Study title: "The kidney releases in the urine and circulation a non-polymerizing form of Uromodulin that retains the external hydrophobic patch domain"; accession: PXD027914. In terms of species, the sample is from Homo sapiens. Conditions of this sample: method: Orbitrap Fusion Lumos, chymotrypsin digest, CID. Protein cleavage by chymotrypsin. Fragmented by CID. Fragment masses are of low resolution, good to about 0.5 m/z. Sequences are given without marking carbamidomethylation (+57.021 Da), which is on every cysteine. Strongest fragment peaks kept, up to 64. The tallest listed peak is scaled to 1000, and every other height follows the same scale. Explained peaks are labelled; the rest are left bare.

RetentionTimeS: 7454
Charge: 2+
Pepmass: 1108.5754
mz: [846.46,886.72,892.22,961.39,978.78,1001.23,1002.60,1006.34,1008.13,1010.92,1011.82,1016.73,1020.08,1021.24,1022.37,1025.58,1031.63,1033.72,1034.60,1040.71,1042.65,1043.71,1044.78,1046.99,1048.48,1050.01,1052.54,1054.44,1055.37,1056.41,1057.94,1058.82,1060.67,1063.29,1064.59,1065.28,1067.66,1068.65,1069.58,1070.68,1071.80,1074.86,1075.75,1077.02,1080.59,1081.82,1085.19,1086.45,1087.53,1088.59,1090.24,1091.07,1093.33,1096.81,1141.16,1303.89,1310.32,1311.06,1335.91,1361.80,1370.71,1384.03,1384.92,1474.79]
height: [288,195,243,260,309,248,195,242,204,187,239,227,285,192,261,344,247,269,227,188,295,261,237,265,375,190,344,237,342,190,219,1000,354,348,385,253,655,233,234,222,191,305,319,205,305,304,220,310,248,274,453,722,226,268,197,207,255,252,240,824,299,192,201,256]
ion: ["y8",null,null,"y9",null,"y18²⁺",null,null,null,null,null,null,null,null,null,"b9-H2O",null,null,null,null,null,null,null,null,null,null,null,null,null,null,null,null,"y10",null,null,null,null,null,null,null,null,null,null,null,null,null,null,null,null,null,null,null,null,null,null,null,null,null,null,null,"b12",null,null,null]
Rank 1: NTIDDLKDQIVDLTVGNNKT
Certainty: fair, 65%
Competing matches: anything else - speculative, 35%
Precursor neutral mass: 2215.136 Da